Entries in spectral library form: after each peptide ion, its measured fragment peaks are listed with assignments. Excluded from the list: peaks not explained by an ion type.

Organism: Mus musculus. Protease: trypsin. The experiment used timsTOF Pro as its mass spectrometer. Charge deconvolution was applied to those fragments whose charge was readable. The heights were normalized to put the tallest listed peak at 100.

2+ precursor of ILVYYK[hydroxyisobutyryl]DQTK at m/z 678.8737
199.18 [2] [a2+] / 227.18 [4] [b2+] / 248.16 [2] [y2+] / 326.24 [8] [b3+] / 376.22 [1] [y3+] /
434.72 [3] [y6++] / 461.32 [2] [a4+] / 474.22 [2] [y4-NH3+] / 489.30 [5] [b4+] / 491.25 [7] [y4+] /
624.38 [2] [a5+] / 652.37 [5] [b5+] / 669.87 [2] [precursor-H2O++] / 687.37 [3] [y5-H2O+] / 705.38 [24] [y5+] /
866.50 [1] [b6+] / 868.44 [55] [y6+] / 1013.49 [2] [y7-H2O+] / 1031.51 [82] [y7+] / 1109.59 [2] [b8+] /
1112.56 [3] [y8-H2O+] / 1130.57 [83] [y8+] / 1243.66 [18] [y9+] / 1356.74 [100] [precursor+]
Confidence: 0.90

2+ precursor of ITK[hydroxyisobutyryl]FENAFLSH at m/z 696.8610
243.11 [3] [y2+] / 298.18 [1] [int. TK[hydroxyisobutyryl]-H2O] / 316.19 [5] [int. TK[hydroxyisobutyryl]] / 356.19 [8] [y3+] / 411.26 [34] [b3-H2O+] /
429.27 [15] [b3+] / 462.20 [1] [int. FENA] / 463.25 [4] [int. TK[hydroxyisobutyryl]F] / 491.25 [3] [int. K[hydroxyisobutyryl]FE] / 503.26 [13] [y4+] /
548.34 [5] [a4+] / 574.30 [8] [y5+] / 576.34 [14] [b4+] / 589.80 [38] [y9++] / 590.30 [46] [y9++ 13C] /
705.38 [7] [b5+] / 799.37 [5] [y7-H2O+] / 802.40 [2] [b6-NH3+] / 817.38 [60] [y7+] / 872.45 [2] [b7-H2O+] /
890.46 [11] [b7+] / 946.44 [2] [y8-H2O+] / 947.43 [1] [y8-NH3+] / 964.45 [100] [y8+] / 1019.51 [1] [b8-H2O+] /
1037.53 [4] [b8+] / 1150.62 [5] [b9+] / 1160.56 [8] [y9-H2O+] / 1178.58 [35] [y9+] / 1279.63 [87] [y10+]
Confidence: 0.90

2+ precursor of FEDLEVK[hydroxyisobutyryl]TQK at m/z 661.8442
249.12 [7] [a2+] / 258.14 [8] [y2-NH3+] / 376.22 [26] [y3+] / 392.14 [38] [b3+] / 590.35 [48] [y4+] /
652.83 [16] [precursor-H2O++] / 733.35 [37] [b6+] / 818.46 [100] [y6+] / 931.55 [11] [y7+] / 1029.56 [8] [y8-NH3+] /
1046.57 [81] [y8+]
Confidence: 0.90

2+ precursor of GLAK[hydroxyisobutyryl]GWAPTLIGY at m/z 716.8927
239.11 [10] [y2+] / 352.19 [4] [y3+] / 385.24 [2] [int. TLIG] / 456.28 [8] [b4+] / 465.27 [5] [y4+] /
475.76 [5] [b9-H2O++] / 484.77 [14] [b9++] / 495.29 [6] [b5-H2O+] / 597.85 [4] [b11++] / 623.34 [12] [y11-NH3++] /
663.37 [40] [y6+] / 671.39 [12] [a6+] / 681.37 [5] [b6-H2O+] / 699.38 [71] [b6+] / 734.41 [83] [y7+] /
742.43 [17] [a7+] / 752.41 [12] [b7-H2O+] / 770.42 [43] [b7+] / 920.48 [2] [y8+] / 950.51 [12] [b9-H2O+] /
968.52 [33] [b9+] / 977.51 [12] [y9+] / 1053.61 [5] [a10+] / 1063.59 [29] [b10-H2O+] / 1064.58 [4] [b10-NH3+] /
1081.60 [100] [b10+] / 1173.64 [3] [y10-H2O+] / 1176.68 [2] [b11-H2O+] / 1194.70 [21] [b11+] / 1233.69 [1] [b12-H2O+] /
1251.72 [5] [b12+]
Confidence: 0.90